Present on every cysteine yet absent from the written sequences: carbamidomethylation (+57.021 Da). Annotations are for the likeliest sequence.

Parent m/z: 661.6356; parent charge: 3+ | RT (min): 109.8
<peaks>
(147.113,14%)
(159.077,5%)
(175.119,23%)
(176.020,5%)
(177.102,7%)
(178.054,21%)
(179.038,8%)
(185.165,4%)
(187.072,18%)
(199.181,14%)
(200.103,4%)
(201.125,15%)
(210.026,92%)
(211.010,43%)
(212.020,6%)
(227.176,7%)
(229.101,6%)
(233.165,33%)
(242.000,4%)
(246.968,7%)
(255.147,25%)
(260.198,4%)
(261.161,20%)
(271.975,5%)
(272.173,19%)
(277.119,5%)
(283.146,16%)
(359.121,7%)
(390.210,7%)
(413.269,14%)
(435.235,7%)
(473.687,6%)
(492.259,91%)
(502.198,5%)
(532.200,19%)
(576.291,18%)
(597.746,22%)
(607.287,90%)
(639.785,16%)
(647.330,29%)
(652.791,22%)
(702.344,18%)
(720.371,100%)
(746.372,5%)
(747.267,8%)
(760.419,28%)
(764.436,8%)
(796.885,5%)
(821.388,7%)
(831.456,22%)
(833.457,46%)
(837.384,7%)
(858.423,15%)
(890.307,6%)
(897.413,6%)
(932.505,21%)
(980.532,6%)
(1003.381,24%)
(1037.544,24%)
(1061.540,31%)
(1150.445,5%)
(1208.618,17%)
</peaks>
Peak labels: [(175.119, "y1"), (272.173, "y2"), (435.235, "y3"), (492.259, "y4"), (607.287, "y5"), (720.371, "y6"), (833.457, "y7"), (980.532, "y8"), (1037.544, "y9"), (747.267, "b6"), (1003.381, "b9"), (1150.445, "b10"), (255.147, "y2-NH3"), (201.125, "a2"), (199.181, "internal IL-CO"), (200.103, "internal AQ"), (227.176, "internal IL"), (233.165, "internal FI-CO"), (261.161, "internal FI"), (359.121, "internal DQD")]
Candidates:
1. IDQDDCAQGFILDGYPR (99%)
Modified residues: only the fixed ones
Chemical formula: C85H127N23O30S
Monoisotopic mass: 1981.8840 Da
Matched intensity: 48%
Bonds covered: 10 of 16
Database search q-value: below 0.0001
Residues the ladder does not order: I1-C6, A7-Q8

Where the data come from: The digest was prepared with trypsin. The instrument was Q Exactive.